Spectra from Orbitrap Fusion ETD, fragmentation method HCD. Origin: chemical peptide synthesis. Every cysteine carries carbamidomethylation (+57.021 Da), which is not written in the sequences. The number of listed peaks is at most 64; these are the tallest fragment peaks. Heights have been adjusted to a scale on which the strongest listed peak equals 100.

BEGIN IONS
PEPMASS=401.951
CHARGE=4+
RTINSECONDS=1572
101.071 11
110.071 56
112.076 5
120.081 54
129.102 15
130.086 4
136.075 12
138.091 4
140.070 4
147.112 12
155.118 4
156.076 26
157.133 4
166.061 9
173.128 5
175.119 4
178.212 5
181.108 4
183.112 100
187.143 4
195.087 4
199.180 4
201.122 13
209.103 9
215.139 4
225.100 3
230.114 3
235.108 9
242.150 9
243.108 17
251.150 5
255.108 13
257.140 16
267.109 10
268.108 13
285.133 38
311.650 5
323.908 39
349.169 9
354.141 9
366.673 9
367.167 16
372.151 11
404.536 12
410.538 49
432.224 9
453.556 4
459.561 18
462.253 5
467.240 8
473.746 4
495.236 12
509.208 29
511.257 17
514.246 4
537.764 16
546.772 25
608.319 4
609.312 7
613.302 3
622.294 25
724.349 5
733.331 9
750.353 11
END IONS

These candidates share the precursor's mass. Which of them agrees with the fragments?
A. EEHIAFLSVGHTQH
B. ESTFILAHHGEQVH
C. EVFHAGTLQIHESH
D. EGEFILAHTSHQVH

C, EVFHAGTLQIHESH. Matched b and y fragment ions: 1 for A, 3 for B, 13 for C and 1 for D.

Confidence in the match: 99%
Peak annotations: 110.07 imm H; 120.08 imm F; 410.54 y(11)³⁺; 285.13 int. FH; 509.21 y(4); 156.08 y(1); 622.29 y(5); 546.77 y(10)²⁺; 459.56 y(12)³⁺; 243.11 y(2); 511.26 y(9)²⁺; 367.17 y(6)-NH3²⁺; 537.76 y(10)-H2O²⁺; 257.14 int. FH-CO; 201.12 a(2); 255.11 y(4)²⁺; 495.24 b(4)-H2O; 101.07 imm Q; 750.35 y(6); 372.15 y(3); 267.11 int. HE; 209.10 int. HA; 733.33 y(6)-NH3; 432.22 y(7)²⁺; 242.15 int. LQ; 366.67 y(6)-H2O²⁺; 354.14 y(3)-H2O; 724.35 b(7)-H2O; 251.15 int. IH; 311.65 y(5)²⁺; 215.14 int. TL; 608.32 b(11)-H2O²⁺; 187.14 int. TL-CO; 473.75 y(8)-H2O²⁺; 181.11 int. HA-CO; 230.11 int. AGT; 225.10 y(2)-H2O